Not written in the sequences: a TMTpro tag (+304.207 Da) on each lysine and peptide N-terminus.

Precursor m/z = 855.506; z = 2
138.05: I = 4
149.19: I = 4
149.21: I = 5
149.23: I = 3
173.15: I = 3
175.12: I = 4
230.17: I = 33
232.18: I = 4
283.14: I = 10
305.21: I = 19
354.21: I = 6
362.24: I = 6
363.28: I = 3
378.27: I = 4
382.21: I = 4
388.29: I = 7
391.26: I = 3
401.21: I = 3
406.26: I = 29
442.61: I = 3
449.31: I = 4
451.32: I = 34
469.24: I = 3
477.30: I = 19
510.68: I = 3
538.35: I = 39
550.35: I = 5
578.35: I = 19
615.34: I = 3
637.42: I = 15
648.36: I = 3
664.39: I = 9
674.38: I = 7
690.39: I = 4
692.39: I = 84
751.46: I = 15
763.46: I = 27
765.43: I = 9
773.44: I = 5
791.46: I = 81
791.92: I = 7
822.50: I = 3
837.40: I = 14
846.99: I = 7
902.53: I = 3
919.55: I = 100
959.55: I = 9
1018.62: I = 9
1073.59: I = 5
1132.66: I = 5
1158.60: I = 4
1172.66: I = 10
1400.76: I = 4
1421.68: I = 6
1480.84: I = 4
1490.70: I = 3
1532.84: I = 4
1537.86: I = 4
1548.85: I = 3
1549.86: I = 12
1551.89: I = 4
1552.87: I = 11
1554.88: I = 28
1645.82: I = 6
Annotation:
451.32,y1
538.35,y2
637.42,y3
751.46,y4
822.50,y5
919.55,y6
1018.62,y7
1132.66,y8
406.26,b1
477.30,b2
578.35,b3
692.39,b4
791.46,b5
959.55,b7
1073.59,b8
1172.66,b9
902.53,y6-NH3
674.38,b4-H2O
773.44,b5-H2O
378.27,a1
449.31,a2
550.35,a3
664.39,a4
763.46,a5
846.99,prec-NH3++
283.14,int(PAN)
382.21,int(NVPA)
469.24,int(PANVS)
305.21,whole tag
Peptide matches:
  TATNVPANVSK (confident, 99%)
Backbone bonds with an ion: 10 of 10 | Neutral mass: 1708.997 Da | Residues whose order the peaks leave open: none

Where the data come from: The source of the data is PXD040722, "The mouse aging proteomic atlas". The material is from Mus musculus. Experimental condition: strain: C57BL/6J; genotype: wild type; mixed in run: ages 6, 15, 24 and 30 months. The digesting enzyme was trypsin. The measurements were made on Orbitrap Fusion Lumos.